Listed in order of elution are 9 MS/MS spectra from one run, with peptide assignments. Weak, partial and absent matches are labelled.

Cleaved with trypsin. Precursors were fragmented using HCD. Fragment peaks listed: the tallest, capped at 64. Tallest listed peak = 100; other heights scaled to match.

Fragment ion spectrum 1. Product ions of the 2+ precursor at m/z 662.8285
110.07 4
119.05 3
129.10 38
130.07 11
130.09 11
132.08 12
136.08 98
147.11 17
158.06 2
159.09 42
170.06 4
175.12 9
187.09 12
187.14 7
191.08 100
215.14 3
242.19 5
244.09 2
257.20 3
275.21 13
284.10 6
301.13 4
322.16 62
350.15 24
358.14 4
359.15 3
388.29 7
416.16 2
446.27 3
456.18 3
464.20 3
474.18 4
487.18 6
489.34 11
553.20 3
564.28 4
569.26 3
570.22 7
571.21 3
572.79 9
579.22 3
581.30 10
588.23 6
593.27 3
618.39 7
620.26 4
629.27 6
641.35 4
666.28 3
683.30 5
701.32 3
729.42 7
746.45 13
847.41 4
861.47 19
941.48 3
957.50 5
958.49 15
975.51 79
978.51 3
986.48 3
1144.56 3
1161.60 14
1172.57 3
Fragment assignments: 147.11 y1 +K, 275.21 y2 +K, 388.29 y3 +L, 489.34 y4 +T, 618.39 y5 +E, 746.45 y6 +Q, 861.47 y7 +D, 975.51 y8 +N, 1161.60 y9 +W, 581.30 y9 2+, 350.15 b2 +YW, 464.20 b3 +N, 579.22 b4 +D, 129.10 y1-H2O, 130.09 y1-NH3, 257.20 y2-H2O, 729.42 y6-NH3, 958.49 y8-NH3, 1144.56 y9-NH3, 572.79 y9-NH3 2+, 322.16 a2, 187.14 int. TL-CO, 215.14 int. TL, 242.19 int. LK, 244.09 int. DQ, 301.13 int. WN, 358.14 int. NDQ, 416.16 int. WND, 487.18 int. NDQE, 136.08 Y immonium, 159.09 W immonium
Putative IDs: {"YWNDQETLKK": 0.99}

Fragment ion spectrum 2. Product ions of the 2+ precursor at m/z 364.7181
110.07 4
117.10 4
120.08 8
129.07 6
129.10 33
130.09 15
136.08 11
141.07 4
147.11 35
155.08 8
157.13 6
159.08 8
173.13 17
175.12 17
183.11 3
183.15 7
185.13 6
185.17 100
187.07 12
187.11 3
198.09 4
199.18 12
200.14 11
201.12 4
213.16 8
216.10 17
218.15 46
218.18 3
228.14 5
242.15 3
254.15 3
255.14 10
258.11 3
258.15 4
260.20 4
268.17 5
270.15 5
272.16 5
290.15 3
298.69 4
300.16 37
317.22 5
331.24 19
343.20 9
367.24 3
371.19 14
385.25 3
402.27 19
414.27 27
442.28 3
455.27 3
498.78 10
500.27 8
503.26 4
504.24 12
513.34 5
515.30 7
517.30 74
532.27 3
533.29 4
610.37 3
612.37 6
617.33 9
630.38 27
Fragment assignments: 147.11 y1 +K, 260.20 y2 +L, 317.22 y3 +G, 414.27 y4 +P, 513.34 y5 +V, 216.10 b2 +TN, 129.10 y1-H2O, 130.09 y1-NH3, 610.37 y6-NH3, 198.09 b2-H2O
Putative IDs: {"TNVPGLK": 0.90}

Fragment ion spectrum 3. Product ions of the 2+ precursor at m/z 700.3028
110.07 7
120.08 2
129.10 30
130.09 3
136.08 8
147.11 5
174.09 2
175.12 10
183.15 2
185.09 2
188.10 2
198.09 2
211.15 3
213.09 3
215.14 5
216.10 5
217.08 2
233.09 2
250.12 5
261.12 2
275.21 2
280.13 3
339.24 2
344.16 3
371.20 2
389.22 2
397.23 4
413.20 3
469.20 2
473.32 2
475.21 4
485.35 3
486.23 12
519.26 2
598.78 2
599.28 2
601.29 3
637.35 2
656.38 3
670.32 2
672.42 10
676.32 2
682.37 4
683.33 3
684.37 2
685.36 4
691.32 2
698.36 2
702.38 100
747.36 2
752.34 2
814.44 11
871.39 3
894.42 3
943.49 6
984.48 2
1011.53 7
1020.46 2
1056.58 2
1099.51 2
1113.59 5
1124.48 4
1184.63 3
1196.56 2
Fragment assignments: 175.12 y1 +R, 1020.46 y9, 217.08 b2 +SE, 136.08 Y immonium
Putative IDs: {"SEYGSTLDDEQR": 0.90}
Probable co-eluting peptide: NTAGIEPEDVAKR (2+), giving 216.10 b2, 344.16 b4, 473.32 y4, 683.33 b7, 814.44 y7, 943.49 y8, 1113.59 y10, 1184.63 y11

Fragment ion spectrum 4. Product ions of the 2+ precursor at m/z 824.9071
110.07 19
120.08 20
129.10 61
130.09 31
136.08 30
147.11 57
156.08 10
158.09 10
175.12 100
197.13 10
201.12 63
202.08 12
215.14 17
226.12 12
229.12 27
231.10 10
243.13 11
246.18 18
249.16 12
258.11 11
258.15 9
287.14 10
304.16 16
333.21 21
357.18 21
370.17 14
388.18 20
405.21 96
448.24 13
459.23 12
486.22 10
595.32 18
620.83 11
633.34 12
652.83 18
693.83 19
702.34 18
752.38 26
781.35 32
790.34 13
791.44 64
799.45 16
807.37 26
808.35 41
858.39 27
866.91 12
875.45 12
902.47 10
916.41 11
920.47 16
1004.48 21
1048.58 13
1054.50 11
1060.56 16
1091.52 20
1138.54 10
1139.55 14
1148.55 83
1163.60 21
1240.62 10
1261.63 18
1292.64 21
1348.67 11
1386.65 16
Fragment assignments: 147.11 y1 +K, 246.18 y2 +V, 333.21 y3 +S, 448.24 y4 +D, 595.32 y5 +F, 791.44 y7 +PV, 920.47 y8 +E, 1048.58 y9 +K, 1163.60 y10 +D, 1292.64 y11 +E, 229.12 b2 +DL, 357.18 b3 +Q, 486.22 b4 +E, 858.39 b7 +DKE, 1054.50 b9 +PV, 129.10 y1-H2O, 130.09 y1-NH3, 902.47 y8-H2O, 702.34 y12-NH3 2+, 201.12 a2, 459.23 int. PVFD, 120.08 F immonium
Putative IDs: {"DLQEDKEPVFDSVK": 0.99}

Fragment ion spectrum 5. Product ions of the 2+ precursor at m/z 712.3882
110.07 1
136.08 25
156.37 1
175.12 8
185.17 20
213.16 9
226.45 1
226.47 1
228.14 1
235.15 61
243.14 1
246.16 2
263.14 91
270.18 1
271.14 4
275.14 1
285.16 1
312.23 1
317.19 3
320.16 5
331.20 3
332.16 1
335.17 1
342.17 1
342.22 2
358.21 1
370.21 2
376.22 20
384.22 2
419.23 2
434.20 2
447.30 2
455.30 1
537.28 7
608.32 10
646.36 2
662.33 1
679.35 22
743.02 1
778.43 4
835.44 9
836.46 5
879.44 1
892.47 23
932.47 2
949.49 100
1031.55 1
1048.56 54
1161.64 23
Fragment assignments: 175.12 y1 +R, 246.16 y2 +A, 317.19 y3 +A, 537.28 y5 +GY, 608.32 y6 +A, 679.35 y7 +A, 778.43 y8 +V, 835.44 y9 +G, 892.47 y10 +G, 949.49 y11 +G, 1048.56 y12 +V, 1161.64 y13 +I, 263.14 b2 +YV, 376.22 b3 +I, 646.36 b7, 662.33 y7-NH3, 932.47 y11-NH3, 358.21 b3-H2O, 235.15 a2, 185.17 int. VI-CO, 213.16 int. VI, 228.14 int. GVA, 270.18 int. IVG, 271.14 int. VGGG, 285.16 int. GGVA, 312.23 int. VIV, 136.08 Y immonium
Putative IDs: {"YVIVGGGVAAGYAAR": 0.99}

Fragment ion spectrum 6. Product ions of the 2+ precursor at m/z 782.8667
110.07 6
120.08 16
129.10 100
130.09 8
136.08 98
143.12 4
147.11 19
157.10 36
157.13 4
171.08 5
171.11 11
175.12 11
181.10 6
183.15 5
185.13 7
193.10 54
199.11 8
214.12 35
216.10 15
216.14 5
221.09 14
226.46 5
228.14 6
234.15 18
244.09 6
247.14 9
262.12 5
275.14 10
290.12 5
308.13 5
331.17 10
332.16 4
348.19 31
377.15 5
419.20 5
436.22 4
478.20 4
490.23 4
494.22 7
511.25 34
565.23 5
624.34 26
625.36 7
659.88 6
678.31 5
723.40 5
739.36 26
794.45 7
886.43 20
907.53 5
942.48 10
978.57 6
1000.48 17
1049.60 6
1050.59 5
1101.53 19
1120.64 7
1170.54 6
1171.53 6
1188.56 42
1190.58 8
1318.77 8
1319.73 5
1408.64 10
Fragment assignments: 147.11 y1 +K, 234.15 y2 +S, 348.19 y3 +N, 511.25 y4 +Y, 624.34 y5 +L, 739.36 y6 +D, 886.43 y7 +F, 1000.48 y8 +N, 1101.53 y9 +T, 1188.56 y10 +S, 1408.64 y12 +GY, 157.10 b2 +GV, 214.12 b3 +G, 130.09 y1-NH3, 216.14 y2-H2O, 494.22 y4-NH3, 1170.54 y10-H2O, 1171.53 y10-NH3, 129.10 a2, 193.10 int. GY-CO, 216.10 int. TN, 221.09 int. GY, 262.12 int. NF, 290.12 int. GYS-H2O, 308.13 int. GYS, 377.15 int. NFD, 478.20 int. TNFD, 490.23 int. NFDL, 120.08 F immonium, 136.08 Y immonium
Putative IDs: {"GVGYSTNFDLYNSK": 0.99}

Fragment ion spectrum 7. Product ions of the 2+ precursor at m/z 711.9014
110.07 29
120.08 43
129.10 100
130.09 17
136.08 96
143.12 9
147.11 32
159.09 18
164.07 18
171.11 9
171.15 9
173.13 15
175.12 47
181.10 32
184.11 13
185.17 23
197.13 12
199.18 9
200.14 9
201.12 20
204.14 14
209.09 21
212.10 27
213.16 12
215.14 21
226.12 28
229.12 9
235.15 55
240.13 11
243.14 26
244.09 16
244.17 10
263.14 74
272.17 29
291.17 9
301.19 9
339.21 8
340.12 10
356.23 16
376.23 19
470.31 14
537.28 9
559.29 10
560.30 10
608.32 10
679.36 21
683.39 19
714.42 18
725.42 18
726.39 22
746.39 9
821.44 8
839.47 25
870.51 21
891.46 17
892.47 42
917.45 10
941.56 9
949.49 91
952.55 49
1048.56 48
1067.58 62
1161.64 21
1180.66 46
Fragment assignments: 175.12 y1 +R, 726.39 y6, 839.47 y7 +L, 952.55 y8 +I, 1067.58 y9 +D, 1180.66 y10 +I, 356.23 b3 +NKI, 226.12 b2-NH3, 339.21 b3-NH3, 136.08 Y immonium
Putative IDs: {"NKIDILSLSYTR": 0.99}
Probable co-eluting peptide: YVIVGGGVAAGYAAR (2+), giving 263.14 b2, 376.23 b3, 537.28 y5, 679.36 y7, 892.47 y10, 949.49 y11, 1048.56 y12, 1161.64 y13

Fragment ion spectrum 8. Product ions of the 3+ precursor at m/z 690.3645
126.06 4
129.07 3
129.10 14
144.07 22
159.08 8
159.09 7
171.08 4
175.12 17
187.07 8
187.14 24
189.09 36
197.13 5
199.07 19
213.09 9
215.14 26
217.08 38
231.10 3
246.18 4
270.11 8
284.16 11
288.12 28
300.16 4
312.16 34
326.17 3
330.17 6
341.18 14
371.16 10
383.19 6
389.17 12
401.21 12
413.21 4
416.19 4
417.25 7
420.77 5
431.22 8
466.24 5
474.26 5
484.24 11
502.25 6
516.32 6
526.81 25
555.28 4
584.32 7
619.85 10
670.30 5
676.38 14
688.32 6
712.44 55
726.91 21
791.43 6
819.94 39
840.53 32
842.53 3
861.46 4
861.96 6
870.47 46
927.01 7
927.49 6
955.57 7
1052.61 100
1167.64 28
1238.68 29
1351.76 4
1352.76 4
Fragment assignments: 175.12 y1 +R, 417.25 y3 +LE, 516.32 y4 +V, 712.44 y6 +PV, 840.53 y7 +K, 420.77 y7 2+, 955.57 y8 +D, 1052.61 y9 +P, 526.81 y9 2+, 1167.64 y10 +D, 584.32 y10 2+, 1238.68 y11 +A, 619.85 y11 2+, 1351.76 y12 +L, 676.38 y12 2+, 726.91 y13 2+ +T, 791.43 y14 2+ +E, 819.94 y15 2+ +G, 870.47 y16 2+ +T, 927.01 y17 2+ +I, 217.08 b2 +DT, 330.17 b3 +I, 431.22 b4 +T, 861.46 y16-H2O 2+, 861.96 y16-NH3 2+, 199.07 b2-H2O, 312.16 b3-H2O, 413.21 b4-H2O, 189.09 a2, 159.08 int. TG, 187.07 int. GE, 187.14 int. TI-CO, 197.13 int. PV, 213.09 int. DP, 215.14 int. TI, 231.10 int. ET, 270.11 int. TGE-H2O, 288.12 int. TGE, 300.16 int. LAD, 341.18 int. PDK, 389.17 int. TGET, 401.21 int. ITGE, 1352.76 y12 isotope
Putative IDs: {"DTITGETLADPDKPVVLER": 0.99}

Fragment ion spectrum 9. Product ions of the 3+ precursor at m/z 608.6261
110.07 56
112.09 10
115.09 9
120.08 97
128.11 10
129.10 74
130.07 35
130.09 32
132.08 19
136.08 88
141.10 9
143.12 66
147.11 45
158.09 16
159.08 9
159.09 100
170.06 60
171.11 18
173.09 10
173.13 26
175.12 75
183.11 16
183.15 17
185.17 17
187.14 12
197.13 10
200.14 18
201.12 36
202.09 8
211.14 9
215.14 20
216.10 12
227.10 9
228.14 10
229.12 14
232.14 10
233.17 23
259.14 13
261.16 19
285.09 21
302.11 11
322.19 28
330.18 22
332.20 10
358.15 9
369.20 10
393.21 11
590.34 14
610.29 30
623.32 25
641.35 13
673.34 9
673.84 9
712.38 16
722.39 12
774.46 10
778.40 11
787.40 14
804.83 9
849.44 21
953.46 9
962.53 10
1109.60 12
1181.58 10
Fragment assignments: 147.11 y1 +K, 302.11 b2 +WD, 129.10 y1-H2O, 130.09 y1-NH3, 393.21 y3-CH4SO, 112.09 R-NH3 immonium, 136.08 Y immonium, 159.09 W immonium
Putative IDs: {"WDINEIDRLPDYM(+15.99)K": 0.60, "another sequence or form": 0.40}